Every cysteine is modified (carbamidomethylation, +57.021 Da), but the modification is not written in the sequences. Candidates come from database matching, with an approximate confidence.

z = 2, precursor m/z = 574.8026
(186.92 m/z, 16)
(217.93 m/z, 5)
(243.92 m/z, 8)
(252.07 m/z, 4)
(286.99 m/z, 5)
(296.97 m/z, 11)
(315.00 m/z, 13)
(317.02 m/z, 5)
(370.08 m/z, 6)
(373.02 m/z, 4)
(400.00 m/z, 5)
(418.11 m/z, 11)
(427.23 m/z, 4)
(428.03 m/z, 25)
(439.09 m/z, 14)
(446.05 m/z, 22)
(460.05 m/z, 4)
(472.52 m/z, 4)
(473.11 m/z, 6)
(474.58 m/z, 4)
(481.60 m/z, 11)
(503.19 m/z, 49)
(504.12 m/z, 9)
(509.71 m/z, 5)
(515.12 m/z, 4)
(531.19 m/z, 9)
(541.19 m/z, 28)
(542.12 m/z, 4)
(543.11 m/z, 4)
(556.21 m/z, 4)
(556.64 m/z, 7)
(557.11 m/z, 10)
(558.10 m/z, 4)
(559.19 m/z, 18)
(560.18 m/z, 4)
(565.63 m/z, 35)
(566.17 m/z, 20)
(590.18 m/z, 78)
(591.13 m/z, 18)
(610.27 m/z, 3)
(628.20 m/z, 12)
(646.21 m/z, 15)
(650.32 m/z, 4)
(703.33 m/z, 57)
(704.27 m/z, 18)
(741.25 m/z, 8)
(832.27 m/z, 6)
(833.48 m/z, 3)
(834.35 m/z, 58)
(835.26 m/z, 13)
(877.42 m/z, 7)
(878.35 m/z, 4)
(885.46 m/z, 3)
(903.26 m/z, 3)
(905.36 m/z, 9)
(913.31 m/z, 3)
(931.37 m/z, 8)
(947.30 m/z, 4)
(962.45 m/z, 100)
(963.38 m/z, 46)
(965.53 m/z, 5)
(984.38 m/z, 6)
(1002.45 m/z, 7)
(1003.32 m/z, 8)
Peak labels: 217.93 (y2), 317.02 (y3), 503.19 (y5), 590.18 (y6), 703.33 (y7), 834.35 (y8), 905.36 (y9), 962.45 (y10), 481.60 (y10²⁺), 186.92 (b2), 243.92 (b3), 315.00 (b4), 559.19 (b6), 646.21 (b7), 832.27 (b9), 931.37 (b10), 1002.45 (b11), 296.97 (b4-H2O), 428.03 (b5-H2O), 541.19 (b6-H2O), 628.20 (b7-H2O), 913.31 (b10-H2O), 984.38 (b11-H2O), 418.11 (a5), 446.05 (b5 or y4), 531.19 (y11²⁺ or a6), 565.63 (precursor-H2O²⁺), 504.12 (y5 isotope), 542.12 (b6-H2O isotope), 560.18 (b6 isotope), 591.13 (y6 isotope), 704.27 (y7 isotope), 835.26 (y8 isotope), 963.38 (y10 isotope)
Peptide call: SVGAMLSGEVAK
Probability: 0.99
Alternatives: none
PTMs: none | Molecular formula: C48H85N13O17S | Calculated mass: 1147.5907 Da | Mass error: -0.1 ppm | Share of listed intensity explained: 81% | Cleavages seen: 9 of 11 | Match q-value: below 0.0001 | Measured neutral mass: 1147.591 Da

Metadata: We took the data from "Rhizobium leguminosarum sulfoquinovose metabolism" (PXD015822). Biological source: Rhizobium cf. leguminosarum. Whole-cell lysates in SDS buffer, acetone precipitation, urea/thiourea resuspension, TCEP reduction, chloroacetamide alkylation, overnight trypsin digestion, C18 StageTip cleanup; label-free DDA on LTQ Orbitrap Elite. Recorded for this sample: material: whole cell lysate; treatment: sulfoquinovose. enzyme=trypsin. Instrument: LTQ Orbitrap Elite (fragmentation by CID). Low-resolution MS/MS; allow 0.5 m/z on fragment masses.